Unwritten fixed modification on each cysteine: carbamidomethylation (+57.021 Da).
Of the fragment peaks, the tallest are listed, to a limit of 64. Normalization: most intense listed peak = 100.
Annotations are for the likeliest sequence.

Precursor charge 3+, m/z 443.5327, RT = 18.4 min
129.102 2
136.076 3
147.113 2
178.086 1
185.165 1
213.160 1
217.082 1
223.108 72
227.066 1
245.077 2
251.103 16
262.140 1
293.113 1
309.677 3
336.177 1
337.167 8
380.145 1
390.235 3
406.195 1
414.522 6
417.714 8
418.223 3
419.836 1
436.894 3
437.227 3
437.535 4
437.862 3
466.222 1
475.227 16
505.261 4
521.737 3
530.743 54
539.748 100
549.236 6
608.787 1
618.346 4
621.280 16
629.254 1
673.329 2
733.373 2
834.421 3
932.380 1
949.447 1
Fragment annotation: 539.748 y_9 2+, 223.108 a_2, 530.743 y_9-H2O 2+, 251.103 b_2, 621.280 y_10 2+, 475.227 y_8 2+, 417.714 y_7 2+, 414.522 y_10 3+, 505.261 y_4, 618.346 y_5, 136.076 imm(Y), 437.862 p-NH3 3+, 390.235 y_3, 834.421 y_7, 309.677 y_5 2+, 147.113 y_1, 129.102 y_1-H2O, 733.373 y_6, 245.077 internal-ED, 217.082 internal-DT, 380.145 b_3, 227.066 internal-ED-H2O, 262.140 y_2, 949.447 y_8, 466.222 y_8-H2O 2+, 293.113 internal-YE
ID: SYEDTDLDKDK (prob. 0.99)
Modified residues: none; Chemical formula: C55H85N13O25; Calculated monoisotopic mass: 1327.5780 Da; Mass error: -1.3 ppm; Explained intensity: 88%; Precursor neutral mass: 1327.576 Da

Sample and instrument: Sample details: run type: standard. Method used for fragmentation: HCD. The sample consists of synthetic peptides.